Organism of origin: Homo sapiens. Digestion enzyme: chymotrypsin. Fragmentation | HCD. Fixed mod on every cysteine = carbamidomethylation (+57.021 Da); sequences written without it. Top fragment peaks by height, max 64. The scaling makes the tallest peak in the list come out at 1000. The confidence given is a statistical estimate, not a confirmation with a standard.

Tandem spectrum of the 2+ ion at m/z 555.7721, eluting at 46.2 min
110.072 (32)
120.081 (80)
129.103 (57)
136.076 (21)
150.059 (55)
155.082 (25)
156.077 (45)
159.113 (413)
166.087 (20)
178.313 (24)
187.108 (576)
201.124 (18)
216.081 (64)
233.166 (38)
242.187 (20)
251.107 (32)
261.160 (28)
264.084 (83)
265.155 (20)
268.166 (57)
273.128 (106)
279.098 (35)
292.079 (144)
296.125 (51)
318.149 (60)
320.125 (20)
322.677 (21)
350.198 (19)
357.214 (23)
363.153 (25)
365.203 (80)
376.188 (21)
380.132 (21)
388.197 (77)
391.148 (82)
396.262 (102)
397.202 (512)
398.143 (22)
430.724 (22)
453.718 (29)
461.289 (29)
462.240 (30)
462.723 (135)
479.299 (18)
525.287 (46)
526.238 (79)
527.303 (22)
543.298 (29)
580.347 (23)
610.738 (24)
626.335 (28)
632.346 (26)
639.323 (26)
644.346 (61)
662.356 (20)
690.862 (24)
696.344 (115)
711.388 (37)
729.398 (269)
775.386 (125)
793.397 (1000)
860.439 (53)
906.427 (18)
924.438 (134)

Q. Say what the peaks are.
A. 150.059 y(1) +M; 251.107 y(2) +T; 398.143 y(3) +M[Oxidation]; 526.238 y(4) +K; 639.323 y(5) +L; 696.344 y(6) +G; 793.397 y(7) +P; 397.202 y(7)^2; 924.438 y(8) +M; 462.723 y(8)^2; 187.108 b(2) +SV; 318.149 b(3) +M; 860.439 b(8); 430.724 b(8)^2; 380.132 y(3)-H2O; 462.240 y(4)-CH4SO; 632.346 y(6)-CH4SO; 729.398 y(7)-CH4SO; 775.386 y(7)-H2O; 365.203 y(7)-CH4SO^2; 388.197 y(7)-H2O^2; 906.427 y(8)-H2O; 453.718 y(8)-H2O^2; 159.113 a(2); 155.082 PG internal; 242.187 LK internal; 268.166 PGL internal; 396.262 PGLK internal; 543.298 PGLKM[Oxidation] internal; 644.346 PGLKM[Oxidation]T internal

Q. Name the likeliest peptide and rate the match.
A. SVMPGLKM[Oxidation]TM (prob. 99%)

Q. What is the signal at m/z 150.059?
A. Peak m/z 150.059 -> y(1): the last residue (M), charge 1+.

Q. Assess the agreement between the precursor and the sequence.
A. The m/z calculates to 555.7714, so the error is +1.2 ppm.